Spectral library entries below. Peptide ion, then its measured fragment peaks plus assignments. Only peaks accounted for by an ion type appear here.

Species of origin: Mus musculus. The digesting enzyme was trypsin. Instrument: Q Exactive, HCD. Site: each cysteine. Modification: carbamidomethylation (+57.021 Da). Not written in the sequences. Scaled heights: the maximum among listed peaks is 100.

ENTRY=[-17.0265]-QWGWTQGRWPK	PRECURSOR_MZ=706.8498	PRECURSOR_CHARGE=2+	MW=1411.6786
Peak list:
101.071	3.1% Q immonium
129.102	29.9% y1-18
130.086	4.5% y1-17
147.113	12.8% y1
159.092	100.0% W immonium
212.103	4.2% internal-TQ-18
216.114	15.6% internal-WG-28
226.155	21.2% y2-18
230.114	3.6% internal-TQ
244.109	19.0% internal-WG
244.166	54.3% y2
270.124	11.1% a2
298.118	9.5% b2
327.145	3.2% a3
342.188	3.2% internal-QGR
355.139	5.5% b3
430.245	7.0% y3
436.741	11.9% y7^2
443.236	7.7% internal-TQGR
513.223	36.5% a4
529.780	5.6% y8^2
541.218	13.7% b4
558.292	10.4% y9^2
586.349	4.9% y4
624.253	3.2% b5-18
626.345	4.5% y5-17
642.265	6.1% b5
643.368	31.6% y5
698.337	4.8% precursor-17^2
754.403	11.5% y6-17
771.427	26.5% y6
854.466	3.5% y7-18
855.453	8.7% y7-17
872.474	53.0% y7
983.448	19.2% b8
1058.549	3.2% y8
1115.578	4.4% y9
1141.532	10.7% a9
1169.527	9.9% b9
$$$$
Assignment confidence: 99%